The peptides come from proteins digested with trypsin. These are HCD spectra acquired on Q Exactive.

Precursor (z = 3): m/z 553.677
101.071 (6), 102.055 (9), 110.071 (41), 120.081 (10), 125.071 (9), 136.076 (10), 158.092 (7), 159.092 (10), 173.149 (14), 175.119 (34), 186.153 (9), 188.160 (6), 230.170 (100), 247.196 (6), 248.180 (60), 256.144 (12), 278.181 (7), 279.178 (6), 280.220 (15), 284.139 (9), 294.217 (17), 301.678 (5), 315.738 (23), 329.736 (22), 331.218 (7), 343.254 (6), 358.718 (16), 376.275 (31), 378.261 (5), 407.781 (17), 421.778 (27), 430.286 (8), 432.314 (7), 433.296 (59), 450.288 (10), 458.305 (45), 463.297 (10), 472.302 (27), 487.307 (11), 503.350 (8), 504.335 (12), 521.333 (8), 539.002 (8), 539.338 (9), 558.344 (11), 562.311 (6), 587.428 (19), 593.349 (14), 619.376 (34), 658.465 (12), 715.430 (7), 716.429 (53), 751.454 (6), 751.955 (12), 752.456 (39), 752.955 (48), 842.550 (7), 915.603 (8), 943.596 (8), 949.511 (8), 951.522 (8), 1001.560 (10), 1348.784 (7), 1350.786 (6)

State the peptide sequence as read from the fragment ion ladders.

The uncharged mass of the precursor at m/z 553.677 (3+) is 1658.009 Da.

In the y series, reading runs from the C-terminus and begins at water plus a proton (19.018):
y1 376.275: +357.257 = K(+229.16)
y2 433.296: +57.021 = G
y3 619.376: +186.080 = W
y4 716.429: +97.053 = P
y(n) 1001.560: +285.131 = a gap, perhaps E + R, or V + W
Step from the last y ion to MH+: 657.46 = a gap, perhaps A + K(+229.16), after taking off the terminal +229.16

The b-ion series, read from the N-terminus, with a start of 1.007 (one proton):
b1 587.428: +586.421 = K(+229.16) with the terminal +229.16
b2 658.465: +71.037 = A
b4 842.550: +184.085 = a gap, perhaps P + S
b5 943.596: +101.046 = T

So far the sequence reads (+229.16)-K(+229.16)A[184.085 Da]TPWGK(+229.16), with masses in place of the unread parts.

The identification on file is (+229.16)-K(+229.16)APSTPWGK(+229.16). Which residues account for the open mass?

184.085: PS, 184.085 by calculation
Whole peptide: calculated 1658.012 Da, measured 1658.009.

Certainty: 0.99
Fragment matches:
* 159.09 = imm W
* 230.17 = intact tag
* 294.22 = b1 2+
* 301.68 = y3-NH3 2+
* 329.74 = b2 2+
* 358.72 = y4 2+
* 376.28 = y1
* 378.26 = b3 2+
* 421.78 = b4 2+
* 433.30 = y2
* 463.30 = b5-H2O 2+
* 472.30 = b5 2+
* 587.43 = b1
* 619.38 = y3
* 658.47 = b2
* 716.43 = y4
* 842.55 = b4
* 915.60 = a5
* 943.60 = b5
* 1001.56 = y7